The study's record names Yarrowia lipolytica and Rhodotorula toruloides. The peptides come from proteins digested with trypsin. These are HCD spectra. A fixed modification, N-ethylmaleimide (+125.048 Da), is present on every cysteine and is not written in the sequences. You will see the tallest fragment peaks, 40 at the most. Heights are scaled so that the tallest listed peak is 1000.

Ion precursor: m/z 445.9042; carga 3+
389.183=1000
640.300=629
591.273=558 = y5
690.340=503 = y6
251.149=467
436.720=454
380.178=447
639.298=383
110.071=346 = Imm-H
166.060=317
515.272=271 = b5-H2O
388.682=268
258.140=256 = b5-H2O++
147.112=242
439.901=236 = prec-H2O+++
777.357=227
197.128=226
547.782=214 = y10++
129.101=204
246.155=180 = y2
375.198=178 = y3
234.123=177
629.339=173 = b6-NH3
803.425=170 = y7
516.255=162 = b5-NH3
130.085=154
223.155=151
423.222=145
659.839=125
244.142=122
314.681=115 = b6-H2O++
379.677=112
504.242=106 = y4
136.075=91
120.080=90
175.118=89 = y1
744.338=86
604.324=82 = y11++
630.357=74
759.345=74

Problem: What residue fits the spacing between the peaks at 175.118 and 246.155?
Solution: Peak-to-peak difference 71.037; matches alanine (A), residue mass 71.037.

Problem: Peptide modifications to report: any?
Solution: None.

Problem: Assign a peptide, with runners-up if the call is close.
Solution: QLGPHIVSEEAR
Probability correct: 99%

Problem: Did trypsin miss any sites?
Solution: No missed sites.